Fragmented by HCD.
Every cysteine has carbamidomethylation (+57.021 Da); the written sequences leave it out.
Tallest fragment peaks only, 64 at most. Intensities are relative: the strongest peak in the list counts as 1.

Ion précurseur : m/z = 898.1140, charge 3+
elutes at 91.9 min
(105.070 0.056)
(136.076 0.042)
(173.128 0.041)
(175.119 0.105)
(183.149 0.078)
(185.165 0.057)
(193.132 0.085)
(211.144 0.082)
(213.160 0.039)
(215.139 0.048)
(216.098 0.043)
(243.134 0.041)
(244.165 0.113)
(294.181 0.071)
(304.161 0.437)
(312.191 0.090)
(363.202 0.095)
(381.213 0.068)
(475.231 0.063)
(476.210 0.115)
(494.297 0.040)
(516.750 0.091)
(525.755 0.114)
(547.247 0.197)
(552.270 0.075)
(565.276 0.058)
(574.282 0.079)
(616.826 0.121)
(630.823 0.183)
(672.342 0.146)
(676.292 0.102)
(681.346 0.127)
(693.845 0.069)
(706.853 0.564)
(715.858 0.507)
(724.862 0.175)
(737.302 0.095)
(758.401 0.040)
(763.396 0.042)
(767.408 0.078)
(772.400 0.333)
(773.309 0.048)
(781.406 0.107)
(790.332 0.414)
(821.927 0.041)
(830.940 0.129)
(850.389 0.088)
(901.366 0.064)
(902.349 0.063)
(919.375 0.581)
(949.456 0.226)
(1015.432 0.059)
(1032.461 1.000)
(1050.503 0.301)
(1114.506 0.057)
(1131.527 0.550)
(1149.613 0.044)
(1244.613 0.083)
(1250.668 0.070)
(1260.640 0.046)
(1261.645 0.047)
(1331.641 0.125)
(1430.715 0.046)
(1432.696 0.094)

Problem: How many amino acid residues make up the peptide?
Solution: 24 amino acid residues.

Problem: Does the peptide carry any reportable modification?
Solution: Yes, modified as follows: oxidation on M1.

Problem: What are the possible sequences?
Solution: M[Oxidation]SLDHHIVTPLTSLVIENEAGDER - almost certain

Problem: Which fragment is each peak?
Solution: 1032.461 (y9); 919.375 (y8); 1131.527 (y10); 715.858 (b13-H2O^2+); 304.161 (y2); 790.332 (y7); 772.400 (b14-H2O^2+); 1050.503 (b9); 949.456 (b8); 547.247 (y5); 630.823 (b11^2+); 724.862 (b13^2+); 672.342 (b12-H2O^2+); 830.940 (b15^2+); 681.346 (b12^2+); 1331.641 (y12); 476.210 (y4); 525.755 (b9^2+); 781.406 (b14^2+); 175.119 (y1); 676.292 (y6); 737.302 (b6); 1432.696 (y13); 516.750 (b9-H2O^2+); 312.191 (internal-TPL); 850.389 (b7); 1244.613 (y11); 211.144 (internal-PL); 574.282 (b10^2+); 183.149 (internal-PL-CO); 294.181 (internal-TPL-H2O); 901.366 (y8-H2O); 902.349 (y8-NH3); 475.231 (b8^2+); 1015.432 (y9-NH3); 565.276 (b10-H2O^2+); 185.165 (internal-IV-CO); 1114.506 (y10-NH3); 215.139 (internal-LT); 773.309 (y7-NH3); 1261.645 (b11 isotope); 1430.715 (b13-H2O); 1260.640 (b11); 243.134 (internal-IE); 213.160 (internal-IV)

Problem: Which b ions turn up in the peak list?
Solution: b6, b7, b8, b9, b10, b11, b12, b13, b14 and b15.

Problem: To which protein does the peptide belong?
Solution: Inter-alpha-trypsin inhibitor heavy chain H2 (ITIH2, P19823), residues 615 to 638.

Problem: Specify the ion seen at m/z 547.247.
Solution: That's y5 at m/z 547.247, in other words the last 5 residues (AGDER), charge 1+.